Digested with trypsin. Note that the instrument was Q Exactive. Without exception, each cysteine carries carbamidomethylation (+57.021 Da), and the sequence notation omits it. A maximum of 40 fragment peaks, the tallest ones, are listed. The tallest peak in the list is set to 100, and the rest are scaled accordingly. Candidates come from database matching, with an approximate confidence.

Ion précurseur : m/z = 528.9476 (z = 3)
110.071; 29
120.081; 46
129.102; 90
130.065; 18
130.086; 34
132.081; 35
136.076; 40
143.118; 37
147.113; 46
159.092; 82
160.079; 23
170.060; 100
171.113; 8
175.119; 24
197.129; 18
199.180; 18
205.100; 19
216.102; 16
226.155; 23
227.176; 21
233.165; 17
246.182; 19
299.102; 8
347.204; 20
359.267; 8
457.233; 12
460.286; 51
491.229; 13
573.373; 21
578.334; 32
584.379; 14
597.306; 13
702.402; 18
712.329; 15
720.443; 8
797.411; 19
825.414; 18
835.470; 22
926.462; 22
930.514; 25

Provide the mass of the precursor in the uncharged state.
The neutral mass is 1583.821 Da, from (m/z − 1.00728) × 3.

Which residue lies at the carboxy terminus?
Lysine, written K.

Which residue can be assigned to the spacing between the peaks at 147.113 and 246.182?
The step is 99.069; valine (V) has residue mass 99.068 and matches it.

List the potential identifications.
WENPKDLDEVLVK - 99%

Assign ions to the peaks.
- y1-H2O, 129.102
- y1-NH3, 130.086
- y1, 147.113
- imm. W, 159.092
- y2, 246.182
- y3, 359.267
- internal LDEV, 457.233
- y10^2, 578.334
- y6, 702.402
- y8, 930.514
Probably mixed in: QIHEIKDFLLTAR/3 at m/z 528.64, with y1 175.119, y3 347.204, y4 460.286, y5 573.373, y6 720.443, y7 835.470